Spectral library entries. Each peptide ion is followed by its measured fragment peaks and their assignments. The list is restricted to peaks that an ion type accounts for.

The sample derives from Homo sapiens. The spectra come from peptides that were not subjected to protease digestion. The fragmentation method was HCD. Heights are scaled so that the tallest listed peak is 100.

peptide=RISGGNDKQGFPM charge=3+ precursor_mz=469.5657
• 101.071:40 (Imm-Q)
• 112.087:14 (Imm-R-NH3)
• 120.081:68 (Imm-F)
• 247.111:100 (y2)
• 253.166:20 (b2-NH3)
• 471.267:19 (b5)
• 507.254:15 (b10^2)
• 585.308:25 (b6)
• 683.306:20 (b7-NH3)
• 700.339:81 (b7)
• 828.432:15 (b8)
Chance of being right: 99%